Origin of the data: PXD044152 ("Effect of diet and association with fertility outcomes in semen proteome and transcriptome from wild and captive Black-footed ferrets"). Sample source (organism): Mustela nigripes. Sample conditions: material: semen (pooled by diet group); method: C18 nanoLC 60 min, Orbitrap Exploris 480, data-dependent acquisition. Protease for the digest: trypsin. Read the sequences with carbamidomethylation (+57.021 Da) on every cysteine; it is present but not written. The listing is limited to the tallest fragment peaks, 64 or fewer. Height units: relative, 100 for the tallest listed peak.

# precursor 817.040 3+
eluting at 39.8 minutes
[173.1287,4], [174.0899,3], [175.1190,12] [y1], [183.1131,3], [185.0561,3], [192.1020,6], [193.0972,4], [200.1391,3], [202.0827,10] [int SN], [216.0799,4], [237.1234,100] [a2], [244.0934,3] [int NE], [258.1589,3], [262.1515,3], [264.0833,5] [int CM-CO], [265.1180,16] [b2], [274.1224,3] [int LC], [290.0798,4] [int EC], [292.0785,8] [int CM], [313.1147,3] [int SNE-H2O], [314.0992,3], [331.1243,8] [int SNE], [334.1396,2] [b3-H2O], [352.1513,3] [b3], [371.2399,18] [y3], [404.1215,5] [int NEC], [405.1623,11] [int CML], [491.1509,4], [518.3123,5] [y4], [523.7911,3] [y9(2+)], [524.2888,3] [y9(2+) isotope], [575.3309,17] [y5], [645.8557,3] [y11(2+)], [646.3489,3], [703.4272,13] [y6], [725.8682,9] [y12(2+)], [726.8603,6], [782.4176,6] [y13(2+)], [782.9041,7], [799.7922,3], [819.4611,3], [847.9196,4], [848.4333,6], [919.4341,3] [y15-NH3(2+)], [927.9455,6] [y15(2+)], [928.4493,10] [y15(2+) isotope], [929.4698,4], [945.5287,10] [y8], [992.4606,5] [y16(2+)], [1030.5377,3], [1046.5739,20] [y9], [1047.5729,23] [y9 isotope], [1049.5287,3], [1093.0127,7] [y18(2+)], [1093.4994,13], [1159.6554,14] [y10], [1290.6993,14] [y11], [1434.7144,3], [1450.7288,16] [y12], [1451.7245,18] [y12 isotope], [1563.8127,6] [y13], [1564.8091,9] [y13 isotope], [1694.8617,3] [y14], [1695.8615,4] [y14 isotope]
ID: TYSNECMLCMLTQNKGFPVR (secure)
Modified residues: only the fixed ones
Monoisotopic mass: 2448.1058 Da
Intensity explained: 81%
Bond coverage: 16 of 19
Neutral mass: 2448.098 Da
Stretches of unproven order: T1-Y2, Q13-N14, P18-V19